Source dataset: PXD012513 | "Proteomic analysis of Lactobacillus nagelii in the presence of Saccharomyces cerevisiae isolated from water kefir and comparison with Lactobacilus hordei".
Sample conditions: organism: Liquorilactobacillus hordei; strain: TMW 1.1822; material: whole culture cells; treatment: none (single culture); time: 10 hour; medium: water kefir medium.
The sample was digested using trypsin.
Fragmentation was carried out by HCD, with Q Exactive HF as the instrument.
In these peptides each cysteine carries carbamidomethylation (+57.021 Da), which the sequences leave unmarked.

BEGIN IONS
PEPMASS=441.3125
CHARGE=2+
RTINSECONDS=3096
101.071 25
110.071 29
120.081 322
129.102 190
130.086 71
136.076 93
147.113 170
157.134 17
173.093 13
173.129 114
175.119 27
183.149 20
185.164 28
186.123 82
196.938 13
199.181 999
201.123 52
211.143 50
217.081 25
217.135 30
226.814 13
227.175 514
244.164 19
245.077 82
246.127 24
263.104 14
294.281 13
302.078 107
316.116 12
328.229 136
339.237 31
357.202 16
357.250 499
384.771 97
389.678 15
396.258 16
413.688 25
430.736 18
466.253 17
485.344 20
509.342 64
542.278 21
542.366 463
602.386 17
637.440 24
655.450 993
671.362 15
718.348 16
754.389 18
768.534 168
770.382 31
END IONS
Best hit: LLIGKPLK
Estimated confidence: 0.99
Mods: none
Calculated monoisotopic mass: 880.6110 Da
Precursor mass error: -0.6 ppm
Protein: Amino acid permease (BSQ49_02995, A0A3S6QN09)
Observed mass: 880.610 Da
Residues the ladder does not order: P6-L7
Peak identities: a2+ = 199.181; y6+ = 655.450; b2+ = 227.175; y3+ = 357.250; y5+ = 542.366; y1-H2O+ = 129.102; y1+ = 147.113; y7+ = 768.534; y6++ = 328.229; y7++ = 384.771; int. GK = 186.123; y1-NH3+ = 130.086; int. PL = 211.143; y3-H2O+ = 339.237; int. PL-CO = 183.149; y4+ = 485.344; int. IGKP = 396.258